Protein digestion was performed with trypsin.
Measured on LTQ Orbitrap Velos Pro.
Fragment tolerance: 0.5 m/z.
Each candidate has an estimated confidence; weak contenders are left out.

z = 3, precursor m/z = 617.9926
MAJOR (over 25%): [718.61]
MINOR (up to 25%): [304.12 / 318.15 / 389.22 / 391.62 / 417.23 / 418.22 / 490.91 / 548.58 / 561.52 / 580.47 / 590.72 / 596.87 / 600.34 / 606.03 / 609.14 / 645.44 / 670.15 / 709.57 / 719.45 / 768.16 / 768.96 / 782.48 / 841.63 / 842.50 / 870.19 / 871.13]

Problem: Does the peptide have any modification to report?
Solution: Yes. On the peptide: oxidation on M3.

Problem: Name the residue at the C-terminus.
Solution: Lysine (K).

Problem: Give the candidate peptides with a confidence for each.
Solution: {"IGM(+15.99)VPQDDVVHGQLTVK": "confident"}

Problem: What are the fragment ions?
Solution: y(10)++ = 548.58, y(13)++ = 718.61, y(14)++ = 768.16, y(15)++ = 841.63, y(15)+++ = 561.52, y(16)++ = 870.19, y(16)+++ = 580.47, b(3)+ = 318.15, b(4)+ = 417.23, y(11)-H2O++ = 596.87, y(13)-H2O++ = 709.57, a(4)+ = 389.22, b(4)+ M+1 = 418.22

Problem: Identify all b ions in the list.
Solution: b3 and b4.

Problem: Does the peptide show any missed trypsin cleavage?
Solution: No site was missed.

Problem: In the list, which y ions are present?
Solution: y10, y13, y14, y15 and y16.

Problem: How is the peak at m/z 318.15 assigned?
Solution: m/z 318.15 is due to b(3)+, that is, the first 3 residues (IGM), charge 1+.